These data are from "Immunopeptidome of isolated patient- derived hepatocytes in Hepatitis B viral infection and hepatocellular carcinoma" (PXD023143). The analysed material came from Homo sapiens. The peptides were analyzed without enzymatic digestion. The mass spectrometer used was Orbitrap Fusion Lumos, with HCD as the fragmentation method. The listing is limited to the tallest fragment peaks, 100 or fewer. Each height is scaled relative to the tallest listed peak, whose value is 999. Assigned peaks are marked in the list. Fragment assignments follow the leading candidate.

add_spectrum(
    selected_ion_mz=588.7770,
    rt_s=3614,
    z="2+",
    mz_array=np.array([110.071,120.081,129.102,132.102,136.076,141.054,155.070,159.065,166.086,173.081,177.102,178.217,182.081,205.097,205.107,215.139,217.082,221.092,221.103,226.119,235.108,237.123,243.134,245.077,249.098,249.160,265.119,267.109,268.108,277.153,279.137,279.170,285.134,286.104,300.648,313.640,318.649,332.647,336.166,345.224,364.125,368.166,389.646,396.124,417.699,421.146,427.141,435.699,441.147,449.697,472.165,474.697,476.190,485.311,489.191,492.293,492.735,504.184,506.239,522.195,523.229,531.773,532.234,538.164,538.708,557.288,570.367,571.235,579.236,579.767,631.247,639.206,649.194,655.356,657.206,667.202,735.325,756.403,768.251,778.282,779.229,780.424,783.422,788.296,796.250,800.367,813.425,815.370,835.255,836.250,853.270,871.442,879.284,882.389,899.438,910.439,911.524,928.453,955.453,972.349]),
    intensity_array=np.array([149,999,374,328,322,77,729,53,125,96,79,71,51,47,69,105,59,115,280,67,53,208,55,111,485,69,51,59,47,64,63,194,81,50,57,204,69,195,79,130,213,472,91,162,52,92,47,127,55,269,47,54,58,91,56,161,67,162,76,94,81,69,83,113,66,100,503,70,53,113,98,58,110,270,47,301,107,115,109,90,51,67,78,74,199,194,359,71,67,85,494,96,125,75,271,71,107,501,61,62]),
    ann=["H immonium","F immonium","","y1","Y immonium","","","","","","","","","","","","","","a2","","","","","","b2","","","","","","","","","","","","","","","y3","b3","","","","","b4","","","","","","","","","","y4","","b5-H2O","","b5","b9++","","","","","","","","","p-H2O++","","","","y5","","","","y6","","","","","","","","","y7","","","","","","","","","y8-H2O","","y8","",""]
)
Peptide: [Gln->pyro-Glu]-QHDGTYFGRL
Confidence: 0.99
Next best: none found
Precursor error: +3.0 ppm | Explained intensity: 34% | Bonds covered: 7 of 9 | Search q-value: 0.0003 | Protein match: Inter-alpha-trypsin inhibitor heavy chain H1 (ITIH1, P19827) | Neutral mass: 1175.539 Da | Stretches of unproven order: Q1-H2, G8-R9